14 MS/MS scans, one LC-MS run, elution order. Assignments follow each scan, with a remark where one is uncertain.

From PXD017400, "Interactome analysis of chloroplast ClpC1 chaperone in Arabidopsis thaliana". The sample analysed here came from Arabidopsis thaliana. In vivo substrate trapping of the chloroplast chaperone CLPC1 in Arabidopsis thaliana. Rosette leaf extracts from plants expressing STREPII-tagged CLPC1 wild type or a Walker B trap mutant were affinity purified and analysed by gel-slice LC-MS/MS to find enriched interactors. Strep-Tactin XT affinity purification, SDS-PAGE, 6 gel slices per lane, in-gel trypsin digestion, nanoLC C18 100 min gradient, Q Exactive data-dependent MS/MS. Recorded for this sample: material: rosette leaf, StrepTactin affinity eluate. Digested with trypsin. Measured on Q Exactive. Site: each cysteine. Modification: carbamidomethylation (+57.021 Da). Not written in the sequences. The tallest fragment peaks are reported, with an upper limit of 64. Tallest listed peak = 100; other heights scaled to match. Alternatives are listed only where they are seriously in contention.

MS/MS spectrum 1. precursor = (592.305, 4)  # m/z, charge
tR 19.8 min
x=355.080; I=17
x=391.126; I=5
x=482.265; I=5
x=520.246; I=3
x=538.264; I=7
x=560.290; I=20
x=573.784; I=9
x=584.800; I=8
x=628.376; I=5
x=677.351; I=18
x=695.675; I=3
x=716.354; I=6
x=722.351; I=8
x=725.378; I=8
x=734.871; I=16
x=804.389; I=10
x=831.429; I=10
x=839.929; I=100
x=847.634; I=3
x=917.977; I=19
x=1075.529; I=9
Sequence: VVDAM[Oxidation]GVPIDGKGALSDHEQRR
P(correct): 90%
Explained intensity: 70%
Backbone bonds with an ion: 6 of 21
Marked peaks: 839.929 (y15²⁺); 560.290 (y15³⁺); 917.977 (y17²⁺); 677.351 (y12²⁺); 734.871 (y13²⁺); 1075.529 (y20-H2O²⁺); 725.378 (y5); 584.800 (y10²⁺); 391.126 (internal DAM[Oxidation]G)

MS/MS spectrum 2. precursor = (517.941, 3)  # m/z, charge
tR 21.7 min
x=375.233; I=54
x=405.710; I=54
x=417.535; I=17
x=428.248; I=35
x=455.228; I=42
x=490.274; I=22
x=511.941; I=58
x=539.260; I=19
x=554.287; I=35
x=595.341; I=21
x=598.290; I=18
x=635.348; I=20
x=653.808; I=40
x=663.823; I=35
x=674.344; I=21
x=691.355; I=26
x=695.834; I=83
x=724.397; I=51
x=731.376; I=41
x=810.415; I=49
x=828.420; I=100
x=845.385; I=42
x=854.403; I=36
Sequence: unknown

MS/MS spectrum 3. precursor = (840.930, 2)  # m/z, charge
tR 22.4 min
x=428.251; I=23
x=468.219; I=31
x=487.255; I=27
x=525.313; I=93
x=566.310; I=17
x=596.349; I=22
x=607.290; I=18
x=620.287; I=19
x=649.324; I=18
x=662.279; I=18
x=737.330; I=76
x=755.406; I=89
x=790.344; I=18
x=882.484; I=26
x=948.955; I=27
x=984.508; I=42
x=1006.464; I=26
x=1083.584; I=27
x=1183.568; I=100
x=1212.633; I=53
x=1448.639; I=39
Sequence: IVDGLDGEASQAPPPSK
P(correct): 90%
Explained intensity: 33%
Backbone bonds with an ion: 5 of 16
Marked peaks: 1183.568 (y12); 525.313 (y5); 882.484 (y9); 428.251 (y4); 596.349 (y6)

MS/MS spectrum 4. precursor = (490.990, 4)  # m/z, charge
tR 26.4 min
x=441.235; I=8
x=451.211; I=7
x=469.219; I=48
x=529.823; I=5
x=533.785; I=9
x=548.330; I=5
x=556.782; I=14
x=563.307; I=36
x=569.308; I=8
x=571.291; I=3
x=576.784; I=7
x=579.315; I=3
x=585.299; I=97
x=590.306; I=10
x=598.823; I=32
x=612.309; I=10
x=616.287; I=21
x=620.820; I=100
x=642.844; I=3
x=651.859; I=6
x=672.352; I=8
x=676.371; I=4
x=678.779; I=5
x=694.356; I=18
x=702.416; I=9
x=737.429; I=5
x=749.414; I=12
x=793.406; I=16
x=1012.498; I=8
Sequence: not identified

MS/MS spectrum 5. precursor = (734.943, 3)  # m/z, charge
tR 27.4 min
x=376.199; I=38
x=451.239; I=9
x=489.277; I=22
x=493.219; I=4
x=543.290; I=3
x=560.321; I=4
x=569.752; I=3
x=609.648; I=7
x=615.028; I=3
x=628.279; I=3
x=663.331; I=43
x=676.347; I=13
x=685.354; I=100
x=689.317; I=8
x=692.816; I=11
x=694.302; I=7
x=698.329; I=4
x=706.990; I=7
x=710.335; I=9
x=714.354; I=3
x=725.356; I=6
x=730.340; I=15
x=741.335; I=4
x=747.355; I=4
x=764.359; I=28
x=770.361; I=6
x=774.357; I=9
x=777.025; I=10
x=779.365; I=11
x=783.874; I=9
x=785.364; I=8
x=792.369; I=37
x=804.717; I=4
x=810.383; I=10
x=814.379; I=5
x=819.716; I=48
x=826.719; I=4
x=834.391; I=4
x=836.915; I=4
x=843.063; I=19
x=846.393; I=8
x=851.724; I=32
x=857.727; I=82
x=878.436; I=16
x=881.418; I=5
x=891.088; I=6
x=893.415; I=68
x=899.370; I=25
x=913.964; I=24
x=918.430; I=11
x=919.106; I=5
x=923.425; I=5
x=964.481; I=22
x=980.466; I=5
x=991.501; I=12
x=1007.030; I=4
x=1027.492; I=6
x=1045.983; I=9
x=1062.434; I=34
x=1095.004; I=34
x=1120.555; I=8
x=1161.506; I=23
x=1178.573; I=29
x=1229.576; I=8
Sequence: no confident match

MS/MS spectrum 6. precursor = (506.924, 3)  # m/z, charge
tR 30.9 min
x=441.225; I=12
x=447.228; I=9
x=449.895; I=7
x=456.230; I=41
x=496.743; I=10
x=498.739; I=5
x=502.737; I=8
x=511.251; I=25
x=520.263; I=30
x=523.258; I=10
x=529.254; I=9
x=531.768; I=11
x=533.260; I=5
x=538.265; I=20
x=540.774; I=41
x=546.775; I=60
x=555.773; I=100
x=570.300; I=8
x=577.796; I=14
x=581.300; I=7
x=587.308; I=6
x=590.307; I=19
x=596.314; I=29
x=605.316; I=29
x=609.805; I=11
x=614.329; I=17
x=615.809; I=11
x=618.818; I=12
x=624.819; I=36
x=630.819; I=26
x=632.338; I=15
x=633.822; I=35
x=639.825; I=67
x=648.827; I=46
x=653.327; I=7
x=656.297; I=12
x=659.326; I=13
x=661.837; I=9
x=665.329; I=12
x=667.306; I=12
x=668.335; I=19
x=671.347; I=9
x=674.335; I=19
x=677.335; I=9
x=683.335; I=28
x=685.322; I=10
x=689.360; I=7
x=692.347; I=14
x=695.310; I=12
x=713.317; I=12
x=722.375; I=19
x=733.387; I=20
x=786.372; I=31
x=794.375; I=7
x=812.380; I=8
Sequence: unassigned

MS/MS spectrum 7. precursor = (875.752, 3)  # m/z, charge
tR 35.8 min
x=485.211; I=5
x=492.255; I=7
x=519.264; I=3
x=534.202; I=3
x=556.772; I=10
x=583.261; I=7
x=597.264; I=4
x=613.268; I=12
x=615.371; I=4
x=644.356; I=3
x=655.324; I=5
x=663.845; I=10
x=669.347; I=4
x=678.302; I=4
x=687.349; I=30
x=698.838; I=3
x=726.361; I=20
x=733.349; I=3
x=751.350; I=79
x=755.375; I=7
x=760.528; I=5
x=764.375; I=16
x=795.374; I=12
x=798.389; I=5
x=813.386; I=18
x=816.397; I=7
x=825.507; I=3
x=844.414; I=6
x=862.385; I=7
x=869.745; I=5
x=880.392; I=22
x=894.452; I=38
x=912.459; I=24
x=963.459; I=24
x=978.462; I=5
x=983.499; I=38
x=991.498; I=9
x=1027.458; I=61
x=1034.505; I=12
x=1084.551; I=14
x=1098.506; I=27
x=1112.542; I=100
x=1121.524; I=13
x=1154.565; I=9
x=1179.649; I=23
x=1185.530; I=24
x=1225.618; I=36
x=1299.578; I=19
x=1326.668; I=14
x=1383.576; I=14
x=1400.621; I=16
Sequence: AFHEQLSVAEITNSAFEPASM[Oxidation]MAK
P(correct): 50%
Also possible: AFHEQLSVAEITNSAFEPASMM[Oxidation]AK, 45%
These differ only in where the modification sits.
Marked peaks (best match): 1112.542 (b10); 751.350 (y7); 1027.458 (y9); 983.499 (b9); 894.452 (b8-H2O); 1225.618 (b11); 687.349 (y7-CH4SO); 1098.506 (y10); 1185.530 (y11); 963.459 (y9-CH4SO); 912.459 (b8); 880.392 (y8); 726.361 (b6); 1299.578 (y12); 813.386 (b7); 764.375 (b14²⁺); 1400.621 (y13); 1383.576 (y13-NH3); 1326.668 (b12); 1084.551 (a10); 613.268 (b5); 795.374 (b7-H2O); 1034.505 (y10-CH4SO); 663.845 (b12²⁺); 556.772 (b10²⁺); 492.255 (b9²⁺); 862.385 (y8-H2O); 583.261 (y5); 816.397 (y8-CH4SO); 755.375 (b14-H2O²⁺); 485.211 (b4); 869.745 (precursor-H2O³⁺); 655.324 (b12-NH3²⁺); 733.349 (y7-H2O); 519.264 (y5-CH4SO); 534.202 (internal PASM[Oxidation]M)

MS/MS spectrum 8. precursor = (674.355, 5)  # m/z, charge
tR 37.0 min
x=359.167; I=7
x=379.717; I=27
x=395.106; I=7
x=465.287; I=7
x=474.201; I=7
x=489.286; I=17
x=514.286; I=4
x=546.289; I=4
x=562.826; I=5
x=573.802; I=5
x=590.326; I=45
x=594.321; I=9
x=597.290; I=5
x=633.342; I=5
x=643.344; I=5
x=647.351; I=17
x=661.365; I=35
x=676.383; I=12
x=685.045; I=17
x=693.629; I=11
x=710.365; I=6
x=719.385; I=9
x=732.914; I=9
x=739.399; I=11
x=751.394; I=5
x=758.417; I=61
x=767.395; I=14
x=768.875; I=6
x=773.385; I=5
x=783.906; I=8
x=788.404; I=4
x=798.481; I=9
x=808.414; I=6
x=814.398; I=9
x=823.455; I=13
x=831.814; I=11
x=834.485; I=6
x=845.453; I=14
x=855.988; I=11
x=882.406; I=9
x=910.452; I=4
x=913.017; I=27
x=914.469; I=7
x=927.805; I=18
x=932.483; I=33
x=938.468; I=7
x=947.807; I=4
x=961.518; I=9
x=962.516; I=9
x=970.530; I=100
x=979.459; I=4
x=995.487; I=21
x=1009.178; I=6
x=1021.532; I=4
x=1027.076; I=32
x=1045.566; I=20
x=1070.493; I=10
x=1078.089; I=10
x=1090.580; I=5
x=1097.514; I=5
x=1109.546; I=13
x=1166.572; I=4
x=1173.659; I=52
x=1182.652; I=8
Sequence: IITHPNFNGNTLDNDIM[Oxidation]LIK[Acetyl]LSSPATLNSR
P(correct): 85%
Also possible: none of these, 15%
Explained intensity: 37%
Backbone bonds with an ion: 10 of 29
Marked peaks: 758.417 (y7); 590.326 (y5); 661.365 (y6); 932.483 (y9); 379.717 (y7²⁺); 1045.566 (y10); 489.286 (y4); 845.453 (y8); 767.395 (b14-H2O²⁺); 823.455 (b7); 676.383 (b6); 914.469 (y9-H2O); 465.287 (b4); 359.167 (y3-NH3); 710.365 (b13-H2O²⁺); 643.344 (y6-H2O); 514.286 (y10-H2O²⁺)

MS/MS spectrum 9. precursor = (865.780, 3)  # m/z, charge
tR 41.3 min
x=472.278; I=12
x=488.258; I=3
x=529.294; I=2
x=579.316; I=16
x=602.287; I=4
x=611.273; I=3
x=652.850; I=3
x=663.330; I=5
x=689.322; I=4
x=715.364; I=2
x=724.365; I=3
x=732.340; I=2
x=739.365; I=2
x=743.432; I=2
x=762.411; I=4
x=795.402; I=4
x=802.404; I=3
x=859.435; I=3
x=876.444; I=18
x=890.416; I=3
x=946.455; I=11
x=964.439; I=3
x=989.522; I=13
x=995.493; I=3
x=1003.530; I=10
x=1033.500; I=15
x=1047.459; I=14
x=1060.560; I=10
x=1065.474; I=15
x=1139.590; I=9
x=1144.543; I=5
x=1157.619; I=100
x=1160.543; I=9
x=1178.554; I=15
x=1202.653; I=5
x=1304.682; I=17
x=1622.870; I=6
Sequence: unassigned

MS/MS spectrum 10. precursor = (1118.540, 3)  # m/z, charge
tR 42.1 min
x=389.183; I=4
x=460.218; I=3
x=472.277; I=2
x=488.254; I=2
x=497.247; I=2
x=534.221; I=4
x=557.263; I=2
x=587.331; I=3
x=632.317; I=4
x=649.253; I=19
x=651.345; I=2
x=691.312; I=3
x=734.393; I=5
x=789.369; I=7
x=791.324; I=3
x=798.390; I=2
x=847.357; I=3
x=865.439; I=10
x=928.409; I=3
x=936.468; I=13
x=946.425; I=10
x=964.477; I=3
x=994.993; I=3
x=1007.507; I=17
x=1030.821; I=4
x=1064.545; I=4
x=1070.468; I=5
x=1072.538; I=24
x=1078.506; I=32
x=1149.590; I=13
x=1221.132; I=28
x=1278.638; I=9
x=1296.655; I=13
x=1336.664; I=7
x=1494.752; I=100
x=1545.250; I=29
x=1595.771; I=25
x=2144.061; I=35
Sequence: TYPGYTDDPTVPNHSLTPTFAAAAMFINNAR
P(correct): 90%
Explained intensity: 73%
Backbone bonds with an ion: 13 of 30
Marked peaks: 1494.752 (y14); 2144.061 (y20); 1545.250 (y29²⁺); 1221.132 (y23²⁺); 1595.771 (y15); 1072.538 (y20²⁺); 1007.507 (y9); 1296.655 (y12); 936.468 (y8); 1149.590 (y11); 865.439 (y7); 1278.638 (y24²⁺); 734.393 (y6); 534.221 (internal PGYTD); 587.331 (y5); 460.218 (y8-NH3²⁺); 798.390 (y15²⁺)

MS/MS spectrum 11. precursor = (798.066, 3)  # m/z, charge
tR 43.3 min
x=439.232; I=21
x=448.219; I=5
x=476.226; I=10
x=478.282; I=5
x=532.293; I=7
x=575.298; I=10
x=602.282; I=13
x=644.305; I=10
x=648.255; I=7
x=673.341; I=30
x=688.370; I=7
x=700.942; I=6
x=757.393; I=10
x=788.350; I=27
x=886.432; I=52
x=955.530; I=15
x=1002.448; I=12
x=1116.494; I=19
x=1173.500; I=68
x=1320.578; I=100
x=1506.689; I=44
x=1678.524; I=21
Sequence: VVITGM[Oxidation]GLVSVFGNDVDAYYEK
P(correct): 90%
Explained intensity: 60%
Backbone bonds with an ion: 7 of 21
Marked peaks: 1320.578 (y11); 1173.500 (y10); 1506.689 (y13); 788.350 (y6); 1116.494 (y9); 955.530 (b10-H2O); 602.282 (y4); 1002.448 (y8)

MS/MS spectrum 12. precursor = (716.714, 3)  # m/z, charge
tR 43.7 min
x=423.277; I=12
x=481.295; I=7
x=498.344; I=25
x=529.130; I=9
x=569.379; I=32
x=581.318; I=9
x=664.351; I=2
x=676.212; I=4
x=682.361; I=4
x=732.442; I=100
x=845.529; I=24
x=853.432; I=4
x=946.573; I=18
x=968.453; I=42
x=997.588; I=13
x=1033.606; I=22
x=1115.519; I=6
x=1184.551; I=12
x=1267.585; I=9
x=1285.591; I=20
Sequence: unknown
Some peaks fit a peptide that may have been co-isolated: VPIICTGNDFSTLYAPLIR/3 at m/z 717.39, with 498.344 (y4); 569.379 (y5); 732.442 (y6); 845.529 (y7); 946.573 (y8); 1033.606 (y9)

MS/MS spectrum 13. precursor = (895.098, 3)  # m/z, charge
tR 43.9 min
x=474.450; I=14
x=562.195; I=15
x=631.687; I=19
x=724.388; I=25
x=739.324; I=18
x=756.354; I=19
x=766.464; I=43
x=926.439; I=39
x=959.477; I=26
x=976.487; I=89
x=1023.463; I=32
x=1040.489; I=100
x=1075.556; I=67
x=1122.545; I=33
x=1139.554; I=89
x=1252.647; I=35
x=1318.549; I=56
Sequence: VENQEGVANFDDILVNSDAFM[Oxidation]IAR
P(correct): 90%
Explained intensity: 84%
Backbone bonds with an ion: 7 of 23
Marked peaks: 1040.489 (y9); 976.487 (y9-CH4SO); 1139.554 (y10); 1075.556 (y10-CH4SO); 1318.549 (b12); 926.439 (y8); 1252.647 (y11); 1122.545 (y10-NH3); 1023.463 (y9-NH3); 724.388 (y6); 756.354 (b7); 739.324 (b7-NH3)

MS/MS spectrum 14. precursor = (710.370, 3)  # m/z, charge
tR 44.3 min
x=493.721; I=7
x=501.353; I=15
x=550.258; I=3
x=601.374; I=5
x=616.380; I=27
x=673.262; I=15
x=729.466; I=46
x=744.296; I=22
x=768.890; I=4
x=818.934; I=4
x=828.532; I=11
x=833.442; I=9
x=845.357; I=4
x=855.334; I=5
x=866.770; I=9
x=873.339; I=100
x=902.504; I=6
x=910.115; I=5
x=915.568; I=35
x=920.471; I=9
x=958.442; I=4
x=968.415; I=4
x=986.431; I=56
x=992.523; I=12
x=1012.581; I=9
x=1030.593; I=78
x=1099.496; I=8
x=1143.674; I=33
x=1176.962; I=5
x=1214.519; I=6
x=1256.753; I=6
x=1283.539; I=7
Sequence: unknown